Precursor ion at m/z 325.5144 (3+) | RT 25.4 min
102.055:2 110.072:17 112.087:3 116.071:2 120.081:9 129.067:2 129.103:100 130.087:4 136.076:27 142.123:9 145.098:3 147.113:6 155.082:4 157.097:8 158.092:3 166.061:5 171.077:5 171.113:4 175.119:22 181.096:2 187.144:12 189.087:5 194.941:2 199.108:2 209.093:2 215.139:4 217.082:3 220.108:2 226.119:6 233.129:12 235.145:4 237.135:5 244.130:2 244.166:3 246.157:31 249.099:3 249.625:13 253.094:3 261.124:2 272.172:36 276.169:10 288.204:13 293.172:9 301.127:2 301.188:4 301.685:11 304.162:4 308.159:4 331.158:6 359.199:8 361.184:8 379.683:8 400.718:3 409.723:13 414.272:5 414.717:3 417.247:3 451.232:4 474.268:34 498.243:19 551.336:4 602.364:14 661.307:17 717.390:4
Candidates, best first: {"GVTDKGELR": "99%"}
Chemical formula: C40H71N13O15; Error: +2.2 ppm; Share of listed intensity explained: 43%; Bond coverage: 7 of 8; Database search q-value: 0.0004; Measured neutral mass: 973.521 Da; Order not shown by the fragments: G1-V2
Peak identities:
ion	m/z
a2	129.103
y4	474.268
y1	175.119
y5	602.364
y2	288.204
y7++	409.723
y5++	301.685
y5-NH3++	293.172
y6++	359.199
b2	157.097
int(TD-CO)	189.087
y6	717.390
y1-NH3	158.092
int(TD)	217.082
y3	417.247
Imm-R-NH3	112.087
int(DK)	244.130
Imm-E	102.055

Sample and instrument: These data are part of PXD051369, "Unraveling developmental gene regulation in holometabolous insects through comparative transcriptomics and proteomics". Taxonomy: Bombyx mori. The sample: material: whole animal; time: pupa, day 3 post-pupation; stage: pupa. Digestion of the proteins employed trypsin. Instrument = Orbitrap Exploris 480; fragmentation = HCD.